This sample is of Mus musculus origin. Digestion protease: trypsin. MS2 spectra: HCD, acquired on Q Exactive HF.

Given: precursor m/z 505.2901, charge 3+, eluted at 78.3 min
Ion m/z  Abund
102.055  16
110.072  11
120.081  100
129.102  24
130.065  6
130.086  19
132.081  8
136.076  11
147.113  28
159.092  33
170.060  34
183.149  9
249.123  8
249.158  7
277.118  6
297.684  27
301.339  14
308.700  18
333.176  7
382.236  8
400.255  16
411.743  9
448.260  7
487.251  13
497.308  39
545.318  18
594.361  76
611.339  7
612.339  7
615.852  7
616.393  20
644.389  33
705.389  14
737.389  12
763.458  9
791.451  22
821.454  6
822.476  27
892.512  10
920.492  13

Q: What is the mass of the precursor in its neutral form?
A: Evaluating 3 × (m/z − 1.00728) gives 1512.848 Da.

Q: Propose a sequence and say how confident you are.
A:
* AGRIFVFEPPPGVK | 99%

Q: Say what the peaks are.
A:
147.113  y1
400.255  y4
497.308  y5
249.158  y5²⁺
594.361  y6
297.684  y6²⁺
545.318  b5
644.389  b6
791.451  b7
920.492  b8
129.102  y1-H2O
130.086  y1-NH3
705.389  y7-H2O
616.393  a6
763.458  a7
249.123  int. FE-CO
277.118  int. FE
102.055  immonium E
120.081  immonium F

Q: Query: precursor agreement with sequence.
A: The calculated m/z comes out at 505.2890, for an error of +2.1 ppm.

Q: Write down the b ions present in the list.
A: b5, b6, b7 and b8.

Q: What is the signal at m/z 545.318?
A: The peak at m/z 545.318 belongs to b5, i.e. the first 5 residues (AGRIF), charge 1+.